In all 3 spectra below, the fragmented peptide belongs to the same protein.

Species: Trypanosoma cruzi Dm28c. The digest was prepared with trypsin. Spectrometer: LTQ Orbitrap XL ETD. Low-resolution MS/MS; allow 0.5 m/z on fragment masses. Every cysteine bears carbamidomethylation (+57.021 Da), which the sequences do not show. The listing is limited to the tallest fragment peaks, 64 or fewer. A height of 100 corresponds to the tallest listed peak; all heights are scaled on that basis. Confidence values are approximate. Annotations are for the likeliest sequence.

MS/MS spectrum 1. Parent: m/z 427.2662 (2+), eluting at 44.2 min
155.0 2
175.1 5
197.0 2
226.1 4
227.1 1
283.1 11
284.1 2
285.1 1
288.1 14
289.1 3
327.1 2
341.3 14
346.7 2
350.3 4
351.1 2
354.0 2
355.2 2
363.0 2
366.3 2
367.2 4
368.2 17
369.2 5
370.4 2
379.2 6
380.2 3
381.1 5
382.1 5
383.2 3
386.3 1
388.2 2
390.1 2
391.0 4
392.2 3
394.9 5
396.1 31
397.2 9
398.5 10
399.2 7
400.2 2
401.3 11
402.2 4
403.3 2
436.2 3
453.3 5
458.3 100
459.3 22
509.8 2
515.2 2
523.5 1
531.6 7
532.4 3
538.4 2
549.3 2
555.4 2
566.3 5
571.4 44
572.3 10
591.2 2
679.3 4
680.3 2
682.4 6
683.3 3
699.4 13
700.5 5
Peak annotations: 175.1: y1 +R; 288.1: y2 +L; 401.3: y3 +I; 458.3: y4 +G; 571.4: y5 +L; 699.4: y6 +Q; 155.0: b2 +GP; 283.1: b3 +Q; 396.1: b4 +L; 453.3: b5 +G; 566.3: b6 +I; 679.3: b7 +L; 682.4: y6-17; 379.2: b4-17; 436.2: b5-17; 368.2: a4; 397.2: b4 M+1; 402.2: y3 M+1; 459.3: y4 M+1; 572.3: y5 M+1; 680.3: b7 M+1; 683.3: y6-17 M+1; 700.5: y6 M+1
First choice: GPQLGILR [99%]

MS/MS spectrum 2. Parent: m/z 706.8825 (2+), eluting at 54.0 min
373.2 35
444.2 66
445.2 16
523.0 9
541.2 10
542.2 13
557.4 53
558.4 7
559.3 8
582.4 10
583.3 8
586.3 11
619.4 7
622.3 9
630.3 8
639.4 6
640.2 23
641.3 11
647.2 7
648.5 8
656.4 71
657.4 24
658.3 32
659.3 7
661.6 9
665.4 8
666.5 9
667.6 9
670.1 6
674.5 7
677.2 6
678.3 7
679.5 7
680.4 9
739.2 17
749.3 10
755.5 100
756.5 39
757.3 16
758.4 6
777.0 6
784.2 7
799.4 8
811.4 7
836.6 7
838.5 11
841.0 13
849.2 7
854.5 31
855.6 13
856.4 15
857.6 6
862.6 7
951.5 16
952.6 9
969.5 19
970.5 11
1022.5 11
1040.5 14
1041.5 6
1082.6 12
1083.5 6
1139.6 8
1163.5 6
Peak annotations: 373.2: y3 +PTR; 444.2: y4 +A; 557.4: y5 +L; 656.4: y6 +V; 755.5: y7 +V; 854.5: y8 +V; 1082.6: y10 +PM; 1139.6: y11 +G; 559.3: b6; 658.3: b7 +V; 856.4: b9 +VV; 969.5: b10 +L; 1040.5: b11 +A; 639.4: y6-17; 836.6: y8-18; 541.2: b6-18; 640.2: b7-18; 838.5: b9-18; 951.5: b10-18; 1022.5: b11-18; 630.3: a7; 445.2: y4 M+1; 558.4: y5 M+1; 641.3: b7-18 M+1; 657.4: y6 M+1; 659.3: b7 M+1; 756.5: y7 M+1; 855.6: y8 M+1; 952.6: b10-18 M+1; 970.5: b10 M+1; 1041.5: b11 M+1; 1083.5: y10 M+1
First choice: TGDGPMVVVLAPTR [99%]

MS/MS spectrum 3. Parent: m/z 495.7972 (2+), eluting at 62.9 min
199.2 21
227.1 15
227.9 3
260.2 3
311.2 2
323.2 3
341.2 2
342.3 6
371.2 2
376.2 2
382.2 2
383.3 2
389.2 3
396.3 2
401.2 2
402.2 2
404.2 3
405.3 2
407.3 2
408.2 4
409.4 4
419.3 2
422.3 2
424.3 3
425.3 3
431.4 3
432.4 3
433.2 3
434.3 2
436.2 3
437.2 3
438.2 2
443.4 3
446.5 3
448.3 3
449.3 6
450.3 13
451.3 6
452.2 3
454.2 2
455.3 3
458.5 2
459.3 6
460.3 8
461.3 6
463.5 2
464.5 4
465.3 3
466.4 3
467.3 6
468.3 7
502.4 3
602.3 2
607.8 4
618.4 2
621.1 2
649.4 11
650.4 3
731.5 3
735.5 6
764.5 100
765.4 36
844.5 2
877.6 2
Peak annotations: 260.2: y2 +IK; 389.2: y3 +E; 502.4: y4 +L; 649.4: y5 +F; 764.5: y6 +D; 877.6: y7 +I; 227.1: b2 +LI; 342.3: b3 +D; 602.3: b5 +FL; 731.5: b6 +E; 844.5: b7 +I; 371.2: y3-18; 199.2: a2; 650.4: y5 M+1; 765.4: y6 M+1
First choice: LIDFLEIK [99%]

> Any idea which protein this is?
RNA helicase (TCDM_06568, V5BGF4).

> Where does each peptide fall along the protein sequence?
TGDGPMVVVLAPTR (16-29), GPQLGILR (59-66), LIDFLEIK (79-86).

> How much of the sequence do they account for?
They account for 30 of the protein's 429 residues (7%).